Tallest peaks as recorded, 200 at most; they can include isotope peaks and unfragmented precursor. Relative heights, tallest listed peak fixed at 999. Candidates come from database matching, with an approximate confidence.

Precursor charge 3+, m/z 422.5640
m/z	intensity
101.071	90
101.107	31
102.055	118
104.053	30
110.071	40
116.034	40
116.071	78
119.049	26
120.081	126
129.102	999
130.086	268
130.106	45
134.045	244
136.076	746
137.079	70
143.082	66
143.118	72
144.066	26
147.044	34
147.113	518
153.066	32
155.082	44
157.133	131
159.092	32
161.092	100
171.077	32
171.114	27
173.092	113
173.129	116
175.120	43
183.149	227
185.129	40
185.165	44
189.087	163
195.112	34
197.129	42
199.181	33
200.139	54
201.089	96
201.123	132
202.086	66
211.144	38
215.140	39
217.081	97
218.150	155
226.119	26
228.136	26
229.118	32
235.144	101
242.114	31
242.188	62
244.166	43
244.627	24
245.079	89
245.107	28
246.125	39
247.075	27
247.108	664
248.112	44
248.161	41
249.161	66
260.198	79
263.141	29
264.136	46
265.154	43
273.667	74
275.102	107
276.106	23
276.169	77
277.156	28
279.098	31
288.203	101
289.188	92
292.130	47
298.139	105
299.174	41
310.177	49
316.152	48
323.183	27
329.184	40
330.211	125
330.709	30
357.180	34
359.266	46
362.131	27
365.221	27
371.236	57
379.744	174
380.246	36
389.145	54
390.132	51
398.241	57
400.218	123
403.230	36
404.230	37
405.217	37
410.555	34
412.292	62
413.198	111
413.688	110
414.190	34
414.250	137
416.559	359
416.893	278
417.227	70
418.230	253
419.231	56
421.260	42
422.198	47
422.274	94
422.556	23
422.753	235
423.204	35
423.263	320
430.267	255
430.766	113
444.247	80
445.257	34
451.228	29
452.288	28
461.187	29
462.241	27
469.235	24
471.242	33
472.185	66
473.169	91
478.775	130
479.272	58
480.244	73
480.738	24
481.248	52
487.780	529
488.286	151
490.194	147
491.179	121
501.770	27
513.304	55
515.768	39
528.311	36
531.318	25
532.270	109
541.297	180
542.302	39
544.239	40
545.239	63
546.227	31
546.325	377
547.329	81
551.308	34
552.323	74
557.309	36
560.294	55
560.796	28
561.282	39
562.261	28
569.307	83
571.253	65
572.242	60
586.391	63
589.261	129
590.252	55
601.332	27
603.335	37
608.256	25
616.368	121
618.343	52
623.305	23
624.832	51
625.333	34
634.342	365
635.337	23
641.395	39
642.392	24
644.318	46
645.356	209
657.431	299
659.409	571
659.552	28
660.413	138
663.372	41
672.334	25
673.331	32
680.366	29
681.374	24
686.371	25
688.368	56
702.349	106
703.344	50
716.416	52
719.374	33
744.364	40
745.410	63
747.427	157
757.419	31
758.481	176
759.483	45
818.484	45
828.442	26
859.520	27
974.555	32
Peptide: QYDTVLKEAAK
How sure: 0.99
Also possible: none found
Mods: none; Formula: C56H92N14O19; Mass error: +3.0 ppm; Intensity explained: 52%; Backbone bonds with an ion: 10 of 10; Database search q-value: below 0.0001; From protein: Redoxin domain protein (Celly_2267, F0RG96); Location: 420-430; Taxon: Cellulophaga lytica; Neutral mass: 1264.670 Da; Order taken from the database: none
Matched peaks:
a(1): 101.07
Imm-K: 101.11
Imm-E: 102.06
y(1)-H2O: 129.10
y(1)-NH3: 130.09
y(1)-H2O M+1: 130.11
Imm-Y: 136.08
Imm-Y M+1: 137.08
int(AA): 143.08
y(1): 147.11
int(EA-CO): 173.09
int(DT-CO): 189.09
y(2)-H2O: 200.14
int(EA): 201.09
y(2)-NH3: 201.12
int(DT): 217.08
y(2): 218.15
int(LK): 242.19
a(2): 264.14
y(5)-NH3++: 265.15
y(5)++: 273.67
b(2)-NH3: 275.10
b(2)-NH3 M+1: 276.11
int(YD): 279.10
y(3): 289.19
b(2): 292.13
int(DTV-H2O): 298.14
int(DTV): 316.15
int(KEA): 329.18
y(6)++: 330.21
y(7)++: 379.74
y(7)++ M+1: 380.25
b(3)-H2O: 389.15
b(3)-NH3: 390.13
y(4)-H2O: 400.22
precursor-H2O+++: 416.56
precursor-H2O+++ M+1: 416.89
precursor-H2O+++ M+2: 417.23
y(4): 418.23
y(4) M+1: 419.23
y(8)++: 430.27
y(8)++ M+1: 430.77
y(9)-H2O++: 478.78
y(9)-H2O++ M+1: 479.27
b(8)-H2O++: 480.24
b(8)-NH3++: 480.74
y(9)++: 487.78
y(9)++ M+1: 488.29
b(4)-H2O: 490.19
b(4)-NH3: 491.18
b(9)-H2O++: 515.77
y(5)-H2O: 528.31
y(5): 546.33
y(5) M+1: 547.33
b(10)++: 560.29
b(10)++ M+1: 560.80
y(10)++: 569.31
b(5)-H2O: 589.26
b(5)-NH3: 590.25
y(6)-H2O: 641.40
y(6): 659.41
y(6) M+1: 660.41
b(6)-H2O: 702.35
y(7): 758.48
y(7) M+1: 759.48
y(8): 859.52
y(9): 974.56

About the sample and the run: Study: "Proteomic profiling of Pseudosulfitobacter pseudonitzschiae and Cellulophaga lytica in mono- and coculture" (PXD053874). Species listed for the study: Cellulophaga lytica and Pseudosulfitobacter pseudonitzschiae. Sample details: material: cells from agar colonies; medium: RMAR agar (1.2% agar). Proteolysis: trypsin. Tandem mass spectra were obtained on Orbitrap Exploris 480 by means of HCD fragmentation.